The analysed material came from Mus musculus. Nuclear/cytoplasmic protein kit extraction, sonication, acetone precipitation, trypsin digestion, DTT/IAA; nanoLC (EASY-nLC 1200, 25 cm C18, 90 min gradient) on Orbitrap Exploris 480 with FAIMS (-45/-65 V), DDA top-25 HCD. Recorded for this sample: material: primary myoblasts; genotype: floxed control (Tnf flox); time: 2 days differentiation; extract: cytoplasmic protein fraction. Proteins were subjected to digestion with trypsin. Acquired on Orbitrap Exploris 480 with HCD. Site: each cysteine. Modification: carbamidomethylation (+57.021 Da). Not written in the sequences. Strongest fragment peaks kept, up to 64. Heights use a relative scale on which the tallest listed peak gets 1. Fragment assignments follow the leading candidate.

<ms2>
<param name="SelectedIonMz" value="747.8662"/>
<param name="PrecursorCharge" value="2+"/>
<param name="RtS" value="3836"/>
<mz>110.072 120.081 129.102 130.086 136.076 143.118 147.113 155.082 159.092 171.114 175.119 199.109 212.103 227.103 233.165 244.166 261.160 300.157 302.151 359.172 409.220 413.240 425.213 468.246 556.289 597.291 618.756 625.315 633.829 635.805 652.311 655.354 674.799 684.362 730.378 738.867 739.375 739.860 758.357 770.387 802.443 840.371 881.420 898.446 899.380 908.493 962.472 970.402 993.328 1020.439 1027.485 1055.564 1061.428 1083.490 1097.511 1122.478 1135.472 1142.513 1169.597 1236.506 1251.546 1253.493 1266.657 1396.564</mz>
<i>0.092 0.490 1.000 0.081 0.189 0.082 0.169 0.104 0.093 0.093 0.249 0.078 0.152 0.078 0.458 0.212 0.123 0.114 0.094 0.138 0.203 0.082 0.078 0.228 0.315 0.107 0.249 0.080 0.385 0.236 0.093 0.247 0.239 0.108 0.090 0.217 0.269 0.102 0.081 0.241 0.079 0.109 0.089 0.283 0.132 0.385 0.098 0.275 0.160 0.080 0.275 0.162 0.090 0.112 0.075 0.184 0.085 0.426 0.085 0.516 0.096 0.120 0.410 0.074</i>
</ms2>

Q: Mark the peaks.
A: 175.119 is y1, 409.220 is y3, 556.289 is y4, 655.354 is y5, 770.387 is y6, 898.446 is y7, 1027.485 is y8, 1142.513 is y9, 635.805 is y10(2+), 468.246 is b4, 597.291 is b5, 840.371 is b7, 881.420 is y7-NH3, 738.867 is parent-H2O(2+), 120.081 is F immonium, 739.375 is parent-H2O(2+) 13C

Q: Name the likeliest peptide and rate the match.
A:
  (pyro)-QLKDEQDVFSFR	confident, 99%

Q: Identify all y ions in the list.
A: y1, y3, y4, y5, y6, y7, y8, y9 and y10.

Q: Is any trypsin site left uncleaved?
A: 1 in total, after K3.

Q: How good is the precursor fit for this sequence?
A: With a calculated m/z of 747.8648, the error comes to +1.9 ppm.

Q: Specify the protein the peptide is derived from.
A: Signal transducer and activator of transcription 2 (Stat2, Q9WVL2), residues 164 to 175.